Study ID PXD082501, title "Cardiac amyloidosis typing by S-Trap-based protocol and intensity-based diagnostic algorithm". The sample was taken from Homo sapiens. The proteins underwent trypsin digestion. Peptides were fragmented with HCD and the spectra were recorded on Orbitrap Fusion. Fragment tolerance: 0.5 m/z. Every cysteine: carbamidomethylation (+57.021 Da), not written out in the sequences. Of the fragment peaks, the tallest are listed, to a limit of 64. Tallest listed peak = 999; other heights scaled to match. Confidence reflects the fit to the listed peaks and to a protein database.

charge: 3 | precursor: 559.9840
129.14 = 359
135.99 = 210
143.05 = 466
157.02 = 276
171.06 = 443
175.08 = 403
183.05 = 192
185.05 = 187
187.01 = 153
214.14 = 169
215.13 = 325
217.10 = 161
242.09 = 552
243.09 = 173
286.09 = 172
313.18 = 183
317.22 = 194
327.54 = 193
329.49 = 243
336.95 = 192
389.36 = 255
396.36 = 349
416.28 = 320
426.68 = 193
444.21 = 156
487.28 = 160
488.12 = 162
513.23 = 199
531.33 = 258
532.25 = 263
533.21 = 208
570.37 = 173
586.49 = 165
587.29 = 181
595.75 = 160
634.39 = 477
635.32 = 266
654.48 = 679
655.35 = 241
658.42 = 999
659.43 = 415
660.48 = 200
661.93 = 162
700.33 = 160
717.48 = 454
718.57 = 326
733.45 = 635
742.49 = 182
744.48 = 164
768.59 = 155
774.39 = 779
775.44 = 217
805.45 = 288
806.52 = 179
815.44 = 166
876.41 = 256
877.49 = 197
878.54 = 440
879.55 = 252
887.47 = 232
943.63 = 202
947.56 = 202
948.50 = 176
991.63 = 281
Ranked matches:
- K(me)VLAIDHLNEDQLR [85%]
Elemental formula: C73H124N22O23
Mass error: +5.5 ppm
Matched intensity: 26%
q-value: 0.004
Neutral mass: 1676.930 Da
Assignments:
m/z 175.08: y1
m/z 416.28: y3
m/z 531.33: y4
m/z 774.39: y6
m/z 887.47: y7
m/z 444.21: y7++
m/z 570.37: y9++
m/z 768.59: y13++
m/z 242.09: b2
m/z 654.48: b6
m/z 396.36: b7++
m/z 214.14: a2 or b4++
m/z 655.35: b6 isotope
m/z 775.44: y6 isotope